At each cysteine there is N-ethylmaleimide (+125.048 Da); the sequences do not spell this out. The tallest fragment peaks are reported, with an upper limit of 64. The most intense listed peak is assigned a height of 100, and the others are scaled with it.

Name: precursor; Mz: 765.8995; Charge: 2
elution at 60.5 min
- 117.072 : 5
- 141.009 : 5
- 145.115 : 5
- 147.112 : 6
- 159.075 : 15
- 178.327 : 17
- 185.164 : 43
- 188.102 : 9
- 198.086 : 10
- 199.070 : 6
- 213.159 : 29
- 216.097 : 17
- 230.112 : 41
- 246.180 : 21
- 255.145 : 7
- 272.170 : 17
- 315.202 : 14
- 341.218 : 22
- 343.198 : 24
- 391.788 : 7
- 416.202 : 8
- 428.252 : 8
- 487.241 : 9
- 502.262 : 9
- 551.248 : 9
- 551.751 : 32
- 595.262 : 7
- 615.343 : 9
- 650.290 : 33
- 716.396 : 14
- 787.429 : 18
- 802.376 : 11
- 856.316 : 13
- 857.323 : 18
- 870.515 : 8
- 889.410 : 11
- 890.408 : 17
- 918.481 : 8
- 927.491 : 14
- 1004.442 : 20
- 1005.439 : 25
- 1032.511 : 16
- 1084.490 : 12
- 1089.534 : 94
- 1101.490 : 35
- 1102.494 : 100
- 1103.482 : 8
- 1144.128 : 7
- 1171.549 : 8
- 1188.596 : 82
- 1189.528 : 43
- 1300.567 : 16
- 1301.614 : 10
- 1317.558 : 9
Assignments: 272.170: y2+ +PR; 502.262: y4+ +TE; 615.343: y5+ +L; 716.396: y6+ +T; 787.429: y7+ +A; 918.481: y8+ +M; 1032.511: y9+ +N; 1089.534: y10+ +G; 1188.596: y11+ +V; 159.075: b2+ +SA; 230.112: b3+ +A; 343.198: b4+ +I; 255.145: y2-NH3+; 315.202: a4+; 341.218: internal-AIVG
Possible identities:
1) SAAIVGNMATLTEPR, probability 0.99
Mods: none
Chemical formula: C64H111N19O22S
Calculated mass: 1529.7872 Da
Error: -1.8 ppm
Intensity explained: 37%
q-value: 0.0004
Observed mass: 1529.784 Da
Residues whose order the peaks leave open: S1-A2, T12-E13, P14-R15

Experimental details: Species listed for the study: Yarrowia lipolytica and Rhodotorula toruloides. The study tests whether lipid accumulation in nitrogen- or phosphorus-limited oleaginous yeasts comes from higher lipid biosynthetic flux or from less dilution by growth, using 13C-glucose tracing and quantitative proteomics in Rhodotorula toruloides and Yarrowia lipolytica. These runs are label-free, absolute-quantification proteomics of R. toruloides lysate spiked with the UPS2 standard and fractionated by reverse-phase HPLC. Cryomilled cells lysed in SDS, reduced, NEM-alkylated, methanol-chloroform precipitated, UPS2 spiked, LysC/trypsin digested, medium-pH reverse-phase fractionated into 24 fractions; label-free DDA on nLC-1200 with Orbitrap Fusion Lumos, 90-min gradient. Conditions of this sample: strain: IFO0880; material: cells; method: label-free data-dependent acquisition, Orbitrap Fusion Lumos. Digest: trypsin. Ion dissociation was performed by HCD.